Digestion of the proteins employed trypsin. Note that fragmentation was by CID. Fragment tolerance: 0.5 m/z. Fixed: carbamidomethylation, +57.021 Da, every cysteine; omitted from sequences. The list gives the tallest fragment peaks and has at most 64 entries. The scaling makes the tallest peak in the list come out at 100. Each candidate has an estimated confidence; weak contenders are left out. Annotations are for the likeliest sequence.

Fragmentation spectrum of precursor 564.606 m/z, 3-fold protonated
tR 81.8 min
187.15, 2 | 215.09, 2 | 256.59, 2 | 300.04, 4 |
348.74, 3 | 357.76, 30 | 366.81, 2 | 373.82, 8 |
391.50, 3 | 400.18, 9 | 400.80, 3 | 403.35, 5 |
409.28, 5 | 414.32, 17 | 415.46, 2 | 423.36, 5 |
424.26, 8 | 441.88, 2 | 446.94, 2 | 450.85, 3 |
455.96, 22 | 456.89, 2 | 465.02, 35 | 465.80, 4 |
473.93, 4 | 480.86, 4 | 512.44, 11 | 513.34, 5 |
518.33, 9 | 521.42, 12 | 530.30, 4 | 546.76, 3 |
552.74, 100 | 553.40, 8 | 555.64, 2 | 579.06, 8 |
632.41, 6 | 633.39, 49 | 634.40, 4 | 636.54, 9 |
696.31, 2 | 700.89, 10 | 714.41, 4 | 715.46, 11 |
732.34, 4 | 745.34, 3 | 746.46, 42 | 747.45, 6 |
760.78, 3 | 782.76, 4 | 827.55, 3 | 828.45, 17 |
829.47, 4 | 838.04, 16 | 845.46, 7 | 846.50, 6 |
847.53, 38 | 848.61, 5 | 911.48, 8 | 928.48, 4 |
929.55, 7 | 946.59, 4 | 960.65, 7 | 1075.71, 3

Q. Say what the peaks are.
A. {"357.76": "b6-H2O(2+)", "366.81": "b6(2+)", "373.82": "y6(2+)", "403.35": "y3", "414.32": "b7-H2O(2+)", "423.36": "b7(2+)", "424.26": "y7(2+)", "465.02": "b8-H2O(2+)", "473.93": "b8(2+)", "480.86": "y8(2+)", "518.33": "y4", "521.42": "b9-H2O(2+)", "579.06": "b10-H2O(2+)", "633.39": "y5", "634.40": "y5 iso1", "636.54": "b11-H2O(2+)", "700.89": "y12(2+)", "714.41": "b6-H2O", "732.34": "b6", "746.46": "y6", "747.45": "y6 iso1", "828.45": "b7-NH3", "845.46": "b7", "847.53": "y7", "848.61": "y7 iso1", "928.48": "b8-H2O", "946.59": "b8", "960.65": "y8", "1075.71": "y9"}

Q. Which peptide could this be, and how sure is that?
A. QYTHSDITLDDFTK[+8.0142]
Posterior probability: 99%